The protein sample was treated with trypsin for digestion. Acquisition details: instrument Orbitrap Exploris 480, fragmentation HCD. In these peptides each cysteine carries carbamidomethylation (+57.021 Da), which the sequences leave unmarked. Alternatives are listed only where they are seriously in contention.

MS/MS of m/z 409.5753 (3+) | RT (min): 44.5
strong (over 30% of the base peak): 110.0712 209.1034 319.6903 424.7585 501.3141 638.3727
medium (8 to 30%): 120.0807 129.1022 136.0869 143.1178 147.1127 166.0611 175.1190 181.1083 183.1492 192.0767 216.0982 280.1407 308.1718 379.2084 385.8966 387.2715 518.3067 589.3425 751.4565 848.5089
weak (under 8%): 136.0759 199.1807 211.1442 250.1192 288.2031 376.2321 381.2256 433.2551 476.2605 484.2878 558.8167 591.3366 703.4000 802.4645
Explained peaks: [(175.1190, "y1"), (288.2031, "y2"), (387.2715, "y3"), (501.3141, "y4"), (638.3727, "y5"), (319.6903, "y5^2"), (751.4565, "y6"), (376.2321, "y6^2"), (848.5089, "y7"), (424.7585, "y7^2"), (385.8966, "y10^3"), (209.1034, "b2"), (280.1407, "b3"), (379.2084, "b4"), (476.2605, "b5"), (589.3425, "b6"), (484.2878, "y4-17"), (181.1083, "a2"), (183.1492, "int PL-28"), (211.1442, "int PL"), (308.1718, "int HAV"), (110.0712, "imm(H)")]
Assignment: AHAVPLHNVLR
Certainty: 99%
Molecular formula: C55H91N19O13 | Precursor mass error: -0.2 ppm | Explained intensity: 76% | Bonds covered: 10 of 10 | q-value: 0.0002